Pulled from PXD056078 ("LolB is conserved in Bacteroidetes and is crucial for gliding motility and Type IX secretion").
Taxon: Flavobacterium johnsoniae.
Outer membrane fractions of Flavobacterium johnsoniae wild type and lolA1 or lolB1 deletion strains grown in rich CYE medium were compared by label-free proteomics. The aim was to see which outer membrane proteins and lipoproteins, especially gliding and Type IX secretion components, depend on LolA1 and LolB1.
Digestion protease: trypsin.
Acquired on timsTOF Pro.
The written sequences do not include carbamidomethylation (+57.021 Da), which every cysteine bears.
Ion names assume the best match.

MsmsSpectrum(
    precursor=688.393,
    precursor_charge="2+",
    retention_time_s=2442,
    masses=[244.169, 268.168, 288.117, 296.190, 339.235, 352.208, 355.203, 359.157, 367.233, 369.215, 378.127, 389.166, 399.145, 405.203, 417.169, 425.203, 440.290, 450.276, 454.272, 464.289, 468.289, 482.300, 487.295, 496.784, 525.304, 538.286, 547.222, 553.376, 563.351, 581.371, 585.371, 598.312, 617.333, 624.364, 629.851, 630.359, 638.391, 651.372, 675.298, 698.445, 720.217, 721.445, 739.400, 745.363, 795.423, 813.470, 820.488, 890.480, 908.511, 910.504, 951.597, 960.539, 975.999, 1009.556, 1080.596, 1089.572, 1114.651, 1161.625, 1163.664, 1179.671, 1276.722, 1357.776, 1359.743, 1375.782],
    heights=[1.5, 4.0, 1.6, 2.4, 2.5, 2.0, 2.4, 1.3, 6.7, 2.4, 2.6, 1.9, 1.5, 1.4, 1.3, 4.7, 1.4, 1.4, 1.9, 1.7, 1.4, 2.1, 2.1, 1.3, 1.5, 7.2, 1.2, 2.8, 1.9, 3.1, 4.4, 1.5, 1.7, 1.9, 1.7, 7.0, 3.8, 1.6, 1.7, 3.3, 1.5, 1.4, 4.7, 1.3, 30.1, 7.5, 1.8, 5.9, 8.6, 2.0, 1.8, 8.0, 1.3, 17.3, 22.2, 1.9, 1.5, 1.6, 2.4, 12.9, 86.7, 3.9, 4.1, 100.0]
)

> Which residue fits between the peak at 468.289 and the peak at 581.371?
Measured gap 113.082 versus residue mass 113.084: a match to leucine or isoleucine (L/I).

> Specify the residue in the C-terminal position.
Residue: lysine (K).

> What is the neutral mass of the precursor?
1374.771 Da = 2 × (m/z − 1.00728).

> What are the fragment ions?
268.168,internal PVA
367.233,b4
369.215,internal PVAT
425.203,y3
440.290,a5
450.276,b5-H2O
468.289,b5
482.300,internal PVATI
538.286,y4
553.376,a6
563.351,b6-H2O
581.371,b6
629.851,y12-H2O^2+
630.359,y12-NH3^2+
638.391,b7
795.423,y7
820.488,b9-H2O
908.511,y8
951.597,b10
1009.556,y9
1080.596,y10
1114.651,b11
1179.671,y11
1276.722,y12
1375.782,parent

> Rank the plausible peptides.
VPVATIGTVLYDK
Probability correct: 0.99

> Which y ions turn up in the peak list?
y3, y4, y7, y8, y9, y10, y11 and y12.

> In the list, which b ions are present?
b4, b5, b6, b7, b10 and b11.